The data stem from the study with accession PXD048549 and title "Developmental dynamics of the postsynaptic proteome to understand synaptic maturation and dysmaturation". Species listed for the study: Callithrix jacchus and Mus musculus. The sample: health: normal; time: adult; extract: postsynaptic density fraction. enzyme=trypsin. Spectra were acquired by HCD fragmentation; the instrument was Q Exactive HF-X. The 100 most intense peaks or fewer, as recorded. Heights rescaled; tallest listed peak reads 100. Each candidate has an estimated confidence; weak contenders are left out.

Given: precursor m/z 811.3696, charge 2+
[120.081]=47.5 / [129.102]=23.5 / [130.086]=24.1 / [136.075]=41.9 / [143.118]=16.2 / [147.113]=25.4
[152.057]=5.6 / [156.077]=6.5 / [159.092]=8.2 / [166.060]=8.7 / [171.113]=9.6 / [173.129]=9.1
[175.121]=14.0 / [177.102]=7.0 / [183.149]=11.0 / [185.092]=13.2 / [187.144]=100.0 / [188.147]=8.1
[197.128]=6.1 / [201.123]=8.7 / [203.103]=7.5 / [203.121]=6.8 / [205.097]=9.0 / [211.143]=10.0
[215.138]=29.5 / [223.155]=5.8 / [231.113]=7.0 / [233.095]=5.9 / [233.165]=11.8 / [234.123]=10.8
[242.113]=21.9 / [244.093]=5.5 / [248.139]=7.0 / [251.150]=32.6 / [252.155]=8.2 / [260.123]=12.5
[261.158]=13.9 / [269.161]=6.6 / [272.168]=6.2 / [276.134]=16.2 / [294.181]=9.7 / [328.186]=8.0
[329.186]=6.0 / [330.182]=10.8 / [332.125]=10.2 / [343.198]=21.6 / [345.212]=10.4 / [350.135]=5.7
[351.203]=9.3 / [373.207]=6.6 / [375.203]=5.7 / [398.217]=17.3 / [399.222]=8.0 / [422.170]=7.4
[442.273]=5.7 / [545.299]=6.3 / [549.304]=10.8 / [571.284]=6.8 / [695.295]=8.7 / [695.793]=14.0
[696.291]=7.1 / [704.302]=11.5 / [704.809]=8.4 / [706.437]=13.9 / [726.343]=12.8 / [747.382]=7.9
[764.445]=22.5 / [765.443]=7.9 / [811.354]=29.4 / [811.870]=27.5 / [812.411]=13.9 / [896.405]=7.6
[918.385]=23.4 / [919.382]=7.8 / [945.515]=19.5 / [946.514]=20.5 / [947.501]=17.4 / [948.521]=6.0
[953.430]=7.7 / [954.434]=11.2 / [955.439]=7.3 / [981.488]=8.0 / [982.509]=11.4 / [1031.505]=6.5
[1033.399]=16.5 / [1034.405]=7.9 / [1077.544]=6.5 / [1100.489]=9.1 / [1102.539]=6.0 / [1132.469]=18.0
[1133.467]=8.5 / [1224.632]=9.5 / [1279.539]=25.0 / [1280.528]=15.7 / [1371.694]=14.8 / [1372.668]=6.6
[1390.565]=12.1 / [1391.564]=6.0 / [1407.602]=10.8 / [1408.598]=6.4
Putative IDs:
* TIQFVDWC[Carboxymethyl]PTGFK, carrying a sodium ion in place of a proton (+21.982 Da) at an undetermined site - 90%
Fragment ions: 120.081 imm. F; 129.102 y1-H2O; 130.086 y1-NH3; 147.113 y1; 159.092 imm. W; 187.144 a2; 188.147 a2 isotope; 197.128 b2-H2O; 215.138 b2; 294.181 y2; 343.198 b3; 351.203 y3; 375.203 internal QFV; 549.304 y5; 695.295 y11-H2O^2; 695.793 y11-NH3^2; 696.291 y11-NH3^2 isotope; 704.302 y11^2; 704.809 y11^2 isotope; 726.343 b6; 896.405 y7; 1033.399 y8; 1034.405 y8 isotope; 1132.469 y9; 1133.467 y9 isotope; 1279.539 y10; 1390.565 y11-NH3; 1391.564 y11-NH3 isotope; 1407.602 y11; 1408.598 y11 isotope